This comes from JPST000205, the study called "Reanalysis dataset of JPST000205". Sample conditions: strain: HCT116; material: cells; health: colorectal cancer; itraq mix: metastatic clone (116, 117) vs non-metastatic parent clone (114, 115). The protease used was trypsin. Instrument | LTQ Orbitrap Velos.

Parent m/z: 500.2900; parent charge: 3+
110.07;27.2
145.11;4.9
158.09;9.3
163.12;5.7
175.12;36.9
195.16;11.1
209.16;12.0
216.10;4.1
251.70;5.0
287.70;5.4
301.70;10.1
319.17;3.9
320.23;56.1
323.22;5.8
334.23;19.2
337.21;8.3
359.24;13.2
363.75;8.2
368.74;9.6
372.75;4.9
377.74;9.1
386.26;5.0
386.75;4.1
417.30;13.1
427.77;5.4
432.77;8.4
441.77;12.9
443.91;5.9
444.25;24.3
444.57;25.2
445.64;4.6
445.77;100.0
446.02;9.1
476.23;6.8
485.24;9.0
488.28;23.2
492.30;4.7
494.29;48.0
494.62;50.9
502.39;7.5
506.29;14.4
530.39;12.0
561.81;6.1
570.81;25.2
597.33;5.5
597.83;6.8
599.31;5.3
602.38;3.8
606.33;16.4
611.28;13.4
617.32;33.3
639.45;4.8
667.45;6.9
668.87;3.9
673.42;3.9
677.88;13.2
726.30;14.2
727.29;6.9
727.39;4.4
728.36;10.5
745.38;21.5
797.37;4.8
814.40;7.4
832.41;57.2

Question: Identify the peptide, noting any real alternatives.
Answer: [iTRAQ4plex]-K[iTRAQ4plex]IHSQEEALR
P(correct): 99%

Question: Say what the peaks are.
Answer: 110.07 is H immonium | 145.11 is cleaved tag | 158.09 is y1-NH3 | 175.12 is y1 | 209.16 is b1²⁺ | 216.10 is int(SQ) | 334.23 is b3²⁺ | 359.24 is y3 | 368.74 is b4-H2O²⁺ | 377.74 is b4²⁺ | 417.30 is b1 | 432.77 is b5-H2O²⁺ | 441.77 is b5²⁺ | 476.23 is y8-H2O²⁺ | 485.24 is y8²⁺ | 488.28 is y4 | 494.29 is prec-H2O³⁺ | 494.62 is prec-H2O³⁺ isotope | 502.39 is a2 | 506.29 is b6²⁺ | 530.39 is b2 | 561.81 is b7-H2O²⁺ | 570.81 is b7²⁺ | 597.33 is b8-H2O²⁺ | 597.83 is b8-H2O²⁺ isotope | 599.31 is y5-H2O | 606.33 is b8²⁺ | 617.32 is y5 | 639.45 is a3 | 667.45 is b3 | 728.36 is y6-NH3 | 745.38 is y6 | 814.40 is y7-H2O | 832.41 is y7

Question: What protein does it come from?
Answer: Pyridoxal kinase (PDXK, O00764), residues 161 to 170.

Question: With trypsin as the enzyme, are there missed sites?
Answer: 1, located after K1.

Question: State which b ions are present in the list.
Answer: b1, b2, b3, b4, b5, b6, b7 and b8.

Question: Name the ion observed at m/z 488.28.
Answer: The peak at m/z 488.28 is assigned to y4, which represents the last 4 residues (EALR), charge 1+.